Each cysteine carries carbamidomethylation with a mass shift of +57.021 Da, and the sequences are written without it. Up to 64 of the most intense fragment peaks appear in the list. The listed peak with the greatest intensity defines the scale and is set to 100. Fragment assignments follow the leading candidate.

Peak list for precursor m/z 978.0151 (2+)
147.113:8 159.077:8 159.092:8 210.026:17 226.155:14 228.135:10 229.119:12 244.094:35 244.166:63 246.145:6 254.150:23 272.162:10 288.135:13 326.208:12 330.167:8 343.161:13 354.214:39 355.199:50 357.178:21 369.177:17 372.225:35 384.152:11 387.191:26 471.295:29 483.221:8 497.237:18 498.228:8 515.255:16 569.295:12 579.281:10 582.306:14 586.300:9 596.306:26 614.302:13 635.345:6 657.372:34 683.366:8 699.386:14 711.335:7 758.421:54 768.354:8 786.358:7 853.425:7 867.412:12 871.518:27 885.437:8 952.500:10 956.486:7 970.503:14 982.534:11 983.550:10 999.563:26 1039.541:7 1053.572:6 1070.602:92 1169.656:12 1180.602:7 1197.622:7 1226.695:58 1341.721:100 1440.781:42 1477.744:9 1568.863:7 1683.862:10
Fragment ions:
y1 147.113
b2 159.077
immonium W 159.092
y2-18 226.155
int QV 228.135
int ID 229.119
int DQ 244.094
y2 244.166
b3-18 254.150
b3 272.162
int TW 288.135
int TID 330.167
int DQV 343.161
y3-18 354.214
y3-17 355.199
int IDQ 357.178
b4-18 369.177
y3 372.225
b4 387.191
y4 471.295
b5-18 497.237
b5-17 498.228
b5 515.255
b6-18 596.306
y5 657.372
b7-18 711.335
y6 758.421
b8-18 768.354
b8 786.358
b9-18 867.412
y7 871.518
b9 885.437
b10 956.486
y8-17 982.534
y8 999.563
y9-17 1053.572
y9 1070.602
y10 1169.656
b12-17 1180.602
b12 1197.622
y11 1226.695
y12 1341.721
y13 1440.781
y14 1568.863
y15 1683.862
Proposed peptides:
* GTIDQVDGVAQITWVQPK, firm
Mods: none
Chemical formula: C87H139N23O28
Calculated mass: 1954.0160 Da
Error: -0.2 ppm
Matched intensity: 84%
Source protein: PCI domain-containing protein (FUG_LOCUS562642, A0A2H3GXR5)
Location: 326-343

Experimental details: Sample: Fusarium graminearum. The sample: extract: stress granule-enriched fraction. The protease here was trypsin. The measurements were made on Q Exactive.